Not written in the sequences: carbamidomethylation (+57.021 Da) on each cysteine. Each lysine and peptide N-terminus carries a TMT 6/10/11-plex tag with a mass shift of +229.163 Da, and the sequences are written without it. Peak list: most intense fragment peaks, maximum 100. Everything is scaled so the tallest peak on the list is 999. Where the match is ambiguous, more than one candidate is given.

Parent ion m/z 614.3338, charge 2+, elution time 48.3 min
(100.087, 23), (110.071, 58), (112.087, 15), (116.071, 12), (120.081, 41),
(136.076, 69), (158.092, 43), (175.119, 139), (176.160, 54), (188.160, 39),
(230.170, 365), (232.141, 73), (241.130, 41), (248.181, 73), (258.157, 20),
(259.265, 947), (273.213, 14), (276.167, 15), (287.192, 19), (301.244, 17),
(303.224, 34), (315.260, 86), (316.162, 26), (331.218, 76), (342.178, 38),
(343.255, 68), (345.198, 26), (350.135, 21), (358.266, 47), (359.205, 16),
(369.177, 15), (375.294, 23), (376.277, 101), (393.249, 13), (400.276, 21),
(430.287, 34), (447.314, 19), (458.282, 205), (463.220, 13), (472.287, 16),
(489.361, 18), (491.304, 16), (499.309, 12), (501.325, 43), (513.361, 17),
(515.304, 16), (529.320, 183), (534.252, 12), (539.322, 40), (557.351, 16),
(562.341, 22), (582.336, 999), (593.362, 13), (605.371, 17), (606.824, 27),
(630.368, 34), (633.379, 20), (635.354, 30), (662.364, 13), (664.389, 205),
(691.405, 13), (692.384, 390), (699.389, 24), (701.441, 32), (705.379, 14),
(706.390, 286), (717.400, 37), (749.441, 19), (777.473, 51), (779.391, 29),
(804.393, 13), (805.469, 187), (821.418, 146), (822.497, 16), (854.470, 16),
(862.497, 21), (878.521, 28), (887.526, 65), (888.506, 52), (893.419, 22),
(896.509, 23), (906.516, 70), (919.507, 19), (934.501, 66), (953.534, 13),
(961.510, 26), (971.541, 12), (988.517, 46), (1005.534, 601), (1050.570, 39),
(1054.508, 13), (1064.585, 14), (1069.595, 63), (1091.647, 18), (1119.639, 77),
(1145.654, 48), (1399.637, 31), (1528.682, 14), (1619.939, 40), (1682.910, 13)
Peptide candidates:
- IDAYITM[Oxidation]R (prob. 99%)
Modifications: oxidation on M7
Chemical formula: C51[13C]4H91N12[15N]O16S
Monoisotopic mass: 1226.6532 Da
Share of listed intensity explained: 51%
Bond coverage: 7 of 7
Precursor neutral mass: 1226.653 Da
Peak annotations: y1 at 175.119 | b1 at 343.255 | b2 at 458.282 | b3 at 529.320 | b4 at 692.384 | b5 at 805.469 | b6 at 906.516 | y1-NH3 at 158.092 | y2-CH4SO at 258.157 | y3-CH4SO at 359.205 | y4-CH4SO at 472.287 | y5-CH4SO at 635.354 | y6-CH4SO at 706.390 | y7-CH4SO at 821.418 | b6-H2O at 888.506 | a1 at 315.260 | a2 at 430.287 | a3 at 501.325 | a4 at 664.389 | a5 at 777.473 | a6 at 878.521 | precursor-CH4SO++ at 582.336 | int. DAY at 350.135 | int. DAYI at 463.220 | imm(R-NH3) at 112.087 | imm(Y) at 136.076 | whole tag at 230.170

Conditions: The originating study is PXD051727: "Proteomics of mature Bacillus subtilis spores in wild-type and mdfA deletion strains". Species of origin: Bacillus subtilis PY79. The sample: strain: PY79; material: mature spores; extract: high pH reversed-phase peptide fraction; fraction: 4. Digestion was done with trypsin. Measurements were performed with Orbitrap Fusion as the instrument.